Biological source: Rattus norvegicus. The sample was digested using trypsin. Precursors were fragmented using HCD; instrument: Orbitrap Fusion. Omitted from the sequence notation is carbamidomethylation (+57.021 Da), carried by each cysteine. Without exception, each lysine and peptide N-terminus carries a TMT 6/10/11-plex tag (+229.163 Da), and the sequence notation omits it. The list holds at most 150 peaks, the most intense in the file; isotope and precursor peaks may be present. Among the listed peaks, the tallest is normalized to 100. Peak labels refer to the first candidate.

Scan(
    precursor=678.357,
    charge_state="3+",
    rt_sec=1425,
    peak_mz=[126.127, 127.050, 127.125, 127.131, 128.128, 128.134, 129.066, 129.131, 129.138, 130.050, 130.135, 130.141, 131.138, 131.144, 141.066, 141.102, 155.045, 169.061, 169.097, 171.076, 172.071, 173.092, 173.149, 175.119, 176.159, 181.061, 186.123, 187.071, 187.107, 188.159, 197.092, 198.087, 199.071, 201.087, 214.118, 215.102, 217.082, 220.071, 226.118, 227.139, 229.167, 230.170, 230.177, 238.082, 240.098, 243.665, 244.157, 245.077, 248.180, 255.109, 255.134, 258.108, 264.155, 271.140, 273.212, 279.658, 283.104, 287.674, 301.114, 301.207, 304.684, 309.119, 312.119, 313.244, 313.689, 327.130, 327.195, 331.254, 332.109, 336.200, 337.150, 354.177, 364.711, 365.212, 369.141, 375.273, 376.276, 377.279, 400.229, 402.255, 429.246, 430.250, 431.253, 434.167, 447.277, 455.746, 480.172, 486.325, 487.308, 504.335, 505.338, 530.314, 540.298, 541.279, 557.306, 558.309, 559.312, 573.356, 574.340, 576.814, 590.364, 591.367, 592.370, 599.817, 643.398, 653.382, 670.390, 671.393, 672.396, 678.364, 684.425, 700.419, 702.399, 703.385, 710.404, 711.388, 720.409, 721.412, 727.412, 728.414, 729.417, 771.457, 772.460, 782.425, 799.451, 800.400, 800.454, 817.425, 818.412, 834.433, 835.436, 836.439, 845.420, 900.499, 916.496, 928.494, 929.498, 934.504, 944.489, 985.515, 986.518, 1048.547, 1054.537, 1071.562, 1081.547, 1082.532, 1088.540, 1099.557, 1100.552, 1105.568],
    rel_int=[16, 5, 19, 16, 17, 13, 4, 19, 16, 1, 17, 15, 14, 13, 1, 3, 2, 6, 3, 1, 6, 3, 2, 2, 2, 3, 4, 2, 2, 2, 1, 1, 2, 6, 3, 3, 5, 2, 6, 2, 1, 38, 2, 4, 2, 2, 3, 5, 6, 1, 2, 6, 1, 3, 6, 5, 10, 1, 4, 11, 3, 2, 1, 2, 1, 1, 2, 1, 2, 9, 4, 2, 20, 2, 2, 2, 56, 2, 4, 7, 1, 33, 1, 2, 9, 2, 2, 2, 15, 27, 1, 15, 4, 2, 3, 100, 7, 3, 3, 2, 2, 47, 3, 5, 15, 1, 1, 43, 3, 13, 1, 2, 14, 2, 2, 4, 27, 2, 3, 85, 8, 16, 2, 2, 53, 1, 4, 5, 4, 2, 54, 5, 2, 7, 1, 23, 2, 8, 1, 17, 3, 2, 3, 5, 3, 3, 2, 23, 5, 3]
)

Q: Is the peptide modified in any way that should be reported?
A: No, nothing to report.

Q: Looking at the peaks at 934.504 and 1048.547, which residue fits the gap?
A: The gap equals 114.043 and corresponds to asparagine (N), which has a residue mass of 114.043.

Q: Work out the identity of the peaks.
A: 376.276 y(1)+; 504.335 y(2)+; 591.367 y(3)+; 720.409 y(4)+; 835.436 y(5)+; 934.504 y(6)+; 1048.547 y(7)+; 1105.568 y(8)+; 301.207 b(1)+; 430.250 b(2)+; 558.309 b(3)+; 671.393 b(4)+; 728.414 b(5)+; 799.451 b(6)+; 928.494 b(7)+; 985.515 b(8)+; 1099.557 b(9)+; 486.325 y(2)-H2O+; 487.308 y(2)-NH3+; 244.157 y(2)-NH3++; 573.356 y(3)-H2O+; 574.340 y(3)-NH3+; 287.674 y(3)-NH3++; 702.399 y(4)-H2O+; 703.385 y(4)-NH3+; 817.425 y(5)-H2O+; 818.412 y(5)-NH3+; 916.496 y(6)-H2O+; 1088.540 y(8)-NH3+; 540.298 b(3)-H2O+; 541.279 b(3)-NH3+; 653.382 b(4)-H2O+; 710.404 b(5)-H2O+; 711.388 b(5)-NH3+; 782.425 b(6)-NH3+; 1081.547 b(9)-H2O+; 1082.532 b(9)-NH3+; 273.212 a(1)+; 402.255 a(2)+; 530.314 a(3)+; 643.398 a(4)+; 700.419 a(5)+; 771.457 a(6)+; 900.499 a(7)+; 1071.562 a(9)+; 129.066 GA internal; 169.061 EG-H2O internal; 172.071 GN internal; 173.092 AE-CO internal; 186.123 NV-CO internal; 187.071 EG internal; 187.107 VD-CO internal; 199.071 ES-H2O internal; 201.087 AE internal; 214.118 NV internal; 215.102 VD internal; 217.082 ES internal; 240.098 EQ-H2O internal; 245.077 DE internal; 258.108 EQ internal; 271.140 GNV internal; 283.104 EGN-H2O internal; 301.114 EGN internal; 332.109 DES internal; 230.170 cleaved tag; 126.127 tag reporter; 127.125 tag reporter; 127.131 tag reporter; 128.128 tag reporter; 128.134 tag reporter; 129.131 tag reporter; 129.138 tag reporter; 130.135 tag reporter; 130.141 tag reporter; 131.138 tag reporter; 131.144 tag reporter; 377.279 y(1)+ iso1; 431.253 b(2)+ iso1; 505.338 y(2)+ iso1; 559.312 b(3)+ iso1; 592.370 y(3)+ iso1; 672.396 b(4)+ iso1; 721.412 y(4)+ iso1; 729.417 b(5)+ iso1; 772.460 a(6)+ iso1; 800.454 b(6)+ iso1; 836.439 y(5)+ iso1; 929.498 b(7)+ iso1; 986.518 b(8)+ iso1; 1100.552 b(9)+ iso1

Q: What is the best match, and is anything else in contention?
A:
- AEQLGAEGNVDESQK [confident, 99%]

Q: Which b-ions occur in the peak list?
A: b1, b2, b3, b4, b5, b6, b7, b8 and b9.

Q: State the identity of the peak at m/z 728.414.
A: The signal at m/z 728.414 corresponds to b(5)+, namely the first 5 residues (AEQLG), charge 1+.

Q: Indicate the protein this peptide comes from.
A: LUC7-like (Luc7l1, G3V9R0), residues 140 to 154.